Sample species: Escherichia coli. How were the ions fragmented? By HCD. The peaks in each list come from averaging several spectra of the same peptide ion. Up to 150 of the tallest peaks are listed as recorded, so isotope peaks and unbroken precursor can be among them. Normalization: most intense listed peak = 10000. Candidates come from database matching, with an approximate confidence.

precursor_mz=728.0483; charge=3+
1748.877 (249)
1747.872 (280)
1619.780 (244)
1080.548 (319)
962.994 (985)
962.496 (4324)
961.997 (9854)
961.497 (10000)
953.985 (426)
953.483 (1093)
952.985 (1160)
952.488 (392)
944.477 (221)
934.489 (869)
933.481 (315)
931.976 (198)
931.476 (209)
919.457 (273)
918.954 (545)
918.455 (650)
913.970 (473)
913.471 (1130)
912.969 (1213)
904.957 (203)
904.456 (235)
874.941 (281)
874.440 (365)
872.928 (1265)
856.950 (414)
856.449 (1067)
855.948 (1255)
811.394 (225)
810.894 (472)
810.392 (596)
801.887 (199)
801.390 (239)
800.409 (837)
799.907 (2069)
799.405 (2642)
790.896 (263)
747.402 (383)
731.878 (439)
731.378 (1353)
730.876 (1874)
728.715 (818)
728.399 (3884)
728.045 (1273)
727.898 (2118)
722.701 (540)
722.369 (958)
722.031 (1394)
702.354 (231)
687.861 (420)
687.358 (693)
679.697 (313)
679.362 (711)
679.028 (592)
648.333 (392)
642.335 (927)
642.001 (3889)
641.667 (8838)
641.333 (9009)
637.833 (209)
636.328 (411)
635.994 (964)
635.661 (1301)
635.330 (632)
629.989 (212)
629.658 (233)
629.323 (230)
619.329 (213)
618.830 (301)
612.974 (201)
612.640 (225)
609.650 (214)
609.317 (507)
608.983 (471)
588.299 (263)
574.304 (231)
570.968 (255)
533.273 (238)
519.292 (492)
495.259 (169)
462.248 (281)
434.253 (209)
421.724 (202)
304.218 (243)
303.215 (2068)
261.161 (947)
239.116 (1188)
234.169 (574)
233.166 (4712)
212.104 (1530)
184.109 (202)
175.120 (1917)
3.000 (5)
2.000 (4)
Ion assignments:
- y1 +R, 175.120
- y2 +K, 303.215
- y4 +SE, 519.292
- y5 +E, 648.333
- y6 +V, 747.402
- y7 +W, 933.481
- y8 +F, 1080.548
- y9^2 +R, 618.830
- y10^2 +H, 687.358
- y11^2 +S, 730.876
- y12^2 +H, 799.405
- y13^2 +L, 855.948
- y14^2 +N, 912.969
- y14^3, 608.983
- y15^2 +P, 961.497
- y15^3, 641.333
- y16^3 +L, 679.028
- b2 +FL, 261.161
- y12-17^2, 790.896
- y14-17^2, 904.456
- y15-18^2, 952.488
- y15-17^2, 952.985
- a2, 233.166
- p^3, 728.045
- int PN-28, 184.109
- int PN, 212.104
- int PNLH, 462.248
- a2 13C, 234.169
- y2 13C, 304.218
- y14^3 13C, 609.317
- y14^3 13C2, 609.650
- y9^2 13C, 619.329
- y15^3 13C, 641.667
- y15^3 13C2, 642.001
- y15^3 13C3, 642.335
- y16^3 13C, 679.362
- y16^3 13C2, 679.697
- y10^2 13C, 687.861
- y11^2 13C, 731.378
- y11^2 13C2, 731.878
- y12^2 13C, 799.907
- y12^2 13C2, 800.409
- y13^2 13C, 856.449
- y13^2 13C2, 856.950
- y14-17^2 13C, 904.957
- y14^2 13C, 913.471
- y14^2 13C2, 913.970
- y15-17^2 13C, 953.483
- y15-17^2 13C2, 953.985
- y15^2 13C, 961.997
- y15^2 13C2, 962.496
- y15^2 13C3, 962.994
Plausible peptides:
1) FLPNLHSHRFWVESEKR: 99%
PTMs: none
Elemental formula: C101H148N30O25
Bonds covered: 15 of 16
Taxon: Escherichia coli
Order not shown by the fragments: S14-E15